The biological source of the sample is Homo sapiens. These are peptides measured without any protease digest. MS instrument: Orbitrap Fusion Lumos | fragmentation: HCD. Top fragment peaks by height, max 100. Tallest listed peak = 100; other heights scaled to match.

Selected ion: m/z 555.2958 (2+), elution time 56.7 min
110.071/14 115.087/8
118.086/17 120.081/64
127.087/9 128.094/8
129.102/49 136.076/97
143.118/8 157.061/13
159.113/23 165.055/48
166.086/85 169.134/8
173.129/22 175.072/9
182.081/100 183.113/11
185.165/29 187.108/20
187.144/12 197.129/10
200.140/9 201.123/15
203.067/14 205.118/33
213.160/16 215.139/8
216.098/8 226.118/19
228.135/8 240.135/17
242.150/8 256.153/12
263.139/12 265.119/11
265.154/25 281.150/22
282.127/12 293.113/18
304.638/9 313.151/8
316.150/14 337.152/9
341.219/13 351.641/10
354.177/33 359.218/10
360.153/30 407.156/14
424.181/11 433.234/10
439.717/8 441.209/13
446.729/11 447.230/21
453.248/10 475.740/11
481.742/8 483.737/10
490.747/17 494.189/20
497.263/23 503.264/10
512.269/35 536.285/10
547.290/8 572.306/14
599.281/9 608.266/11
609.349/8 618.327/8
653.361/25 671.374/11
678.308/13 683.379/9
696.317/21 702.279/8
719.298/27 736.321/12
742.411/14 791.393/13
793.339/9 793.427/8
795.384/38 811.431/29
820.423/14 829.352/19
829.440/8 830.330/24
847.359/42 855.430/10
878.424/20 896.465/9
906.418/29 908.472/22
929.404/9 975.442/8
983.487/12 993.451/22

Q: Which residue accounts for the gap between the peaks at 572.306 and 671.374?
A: Here the gap is 99.068, a match for valine (V) with its residue mass of 99.068.

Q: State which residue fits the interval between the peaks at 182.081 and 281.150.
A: gap=99.069; residue=valine (V); residue mass=99.068

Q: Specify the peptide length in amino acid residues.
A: It contains 11 residues.

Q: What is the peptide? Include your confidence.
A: VLQGSSVASVY (prob. 0.99)

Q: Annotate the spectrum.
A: 136.076: immonium Y, 182.081: y1, 185.165: a2, 213.160: b2, 263.139: y2-H2O, 281.150: y2, 341.219: b3, 360.153: int(QGSS), 572.306: b6, 653.361: b7-H2O, 671.374: b7, 742.411: b8, 811.431: b9-H2O, 829.440: b9
Looks chimeric with: YENSPQQVF [z=2] - 166.086: y1, 265.154: y2, 293.113: b2, 407.156: b3, 494.189: b4, 618.327: y5, 719.298: b6, 847.359: b7